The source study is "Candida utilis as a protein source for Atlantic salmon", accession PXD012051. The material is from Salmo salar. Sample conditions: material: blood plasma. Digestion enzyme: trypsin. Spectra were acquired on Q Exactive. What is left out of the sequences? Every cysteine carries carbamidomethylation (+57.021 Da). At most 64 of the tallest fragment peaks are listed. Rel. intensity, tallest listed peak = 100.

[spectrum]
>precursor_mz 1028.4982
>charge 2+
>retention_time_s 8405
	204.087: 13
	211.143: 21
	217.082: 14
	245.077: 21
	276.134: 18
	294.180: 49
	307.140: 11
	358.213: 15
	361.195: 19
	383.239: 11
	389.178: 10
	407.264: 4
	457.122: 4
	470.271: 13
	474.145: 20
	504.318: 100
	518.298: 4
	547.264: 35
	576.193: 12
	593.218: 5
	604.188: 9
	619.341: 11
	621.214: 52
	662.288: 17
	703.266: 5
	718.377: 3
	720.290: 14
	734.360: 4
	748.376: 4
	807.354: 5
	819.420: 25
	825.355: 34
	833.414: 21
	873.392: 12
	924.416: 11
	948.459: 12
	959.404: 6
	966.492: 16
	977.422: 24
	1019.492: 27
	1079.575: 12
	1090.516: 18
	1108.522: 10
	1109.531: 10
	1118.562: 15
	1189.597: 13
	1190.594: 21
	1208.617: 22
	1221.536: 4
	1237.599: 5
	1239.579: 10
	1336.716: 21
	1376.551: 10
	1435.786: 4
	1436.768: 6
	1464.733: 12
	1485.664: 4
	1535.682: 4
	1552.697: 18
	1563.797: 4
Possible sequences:
1. DEDNFVKELFAEDPLFK - 0.99
Mods: none | Molecular formula: C95H138N20O31 | Precursor mass error: -0.9 ppm | Share of listed intensity explained: 65% | Bond coverage: 13 of 16 | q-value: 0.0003 | Organism: Salmo salar
Explained peaks: int PL at 211.143; a2 at 217.082; b2 at 245.077; y2 at 294.180; int PLF at 358.213; y3 at 407.264; b4-NH3 at 457.122; b4 at 474.145; y4 at 504.318; int KELF at 518.298; a5 at 593.218; b5-NH3 at 604.188; y5 at 619.341; b5 at 621.214; b6-NH3 at 703.266; b6 at 720.290; y6 at 748.376; y7 at 819.420; b14^2 at 825.355; b15-NH3^2 at 873.392; b8-H2O at 959.404; y8 at 966.492; b8 at 977.422; precursor-H2O^2 at 1019.492; y9 at 1079.575; b9 at 1090.516; y10-H2O at 1190.594; y10 at 1208.617; y11 at 1336.716; y12 at 1435.786; b13 at 1552.697